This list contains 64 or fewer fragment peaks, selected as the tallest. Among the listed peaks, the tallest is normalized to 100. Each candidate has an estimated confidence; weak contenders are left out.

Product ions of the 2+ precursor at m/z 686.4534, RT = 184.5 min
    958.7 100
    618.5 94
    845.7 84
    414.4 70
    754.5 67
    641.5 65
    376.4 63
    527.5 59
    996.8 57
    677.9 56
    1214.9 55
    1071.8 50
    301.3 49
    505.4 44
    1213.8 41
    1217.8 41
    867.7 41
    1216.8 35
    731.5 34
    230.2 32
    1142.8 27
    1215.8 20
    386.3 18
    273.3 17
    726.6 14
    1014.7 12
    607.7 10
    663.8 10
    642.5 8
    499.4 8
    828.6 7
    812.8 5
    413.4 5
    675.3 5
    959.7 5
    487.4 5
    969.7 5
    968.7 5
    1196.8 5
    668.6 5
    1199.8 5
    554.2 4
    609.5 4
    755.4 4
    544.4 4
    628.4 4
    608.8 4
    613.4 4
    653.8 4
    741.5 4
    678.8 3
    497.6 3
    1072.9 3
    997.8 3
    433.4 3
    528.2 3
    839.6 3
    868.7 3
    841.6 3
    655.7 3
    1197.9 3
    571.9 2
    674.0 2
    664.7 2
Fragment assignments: 376.4 (y1 +K[TMT6plex]), 505.4 (y2 +E), 618.5 (y3 +L), 731.5 (y4 +I), 845.7 (y5 +N), 958.7 (y6 +L), 1071.8 (y7 +I), 301.3 (b1 +[TMT6plex]-A), 414.4 (b2 +I), 527.5 (b3 +L), 641.5 (b4 +N), 754.5 (b5 +I), 867.7 (b6 +L), 996.8 (b7 +E), 487.4 (y2-18), 828.6 (y5-17), 273.3 (a1), 386.3 (a2), 499.4 (a3), 726.6 (a5), 968.7 (a7), 677.9 (precursor-18(2+)), 642.5 (b4 M+1), 755.4 (b5 M+1), 868.7 (b6 M+1), 959.7 (y6 M+1), 997.8 (b7 M+1), 1072.9 (y7 M+1)
Matches:
1) [TMT6plex]-AILNILEK[TMT6plex] (prob. 99%)
Formula: C58[13C]8H116N12[15N]2O16; Backbone bonds with an ion: 7 of 7; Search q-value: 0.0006; Termini: one end was not made by the enzyme; Residues the ladder does not order: none

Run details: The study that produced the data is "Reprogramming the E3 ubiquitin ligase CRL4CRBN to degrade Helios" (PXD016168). The sample comes from Homo sapiens. Conditions of this sample: run type: fraction series; strain: Jurkat; material: cells; health: T-cell acute lymphoblastic leukemia cell line; time: 4 hours; tmt channels: vehicle (DMSO) x3, ALV1 1 µM, ALV2 1 µM; fraction: 19. The digest was prepared with trypsin. MS/MS on Orbitrap Fusion Lumos, fragmentation by CID. Fragment tolerance: 0.5 m/z.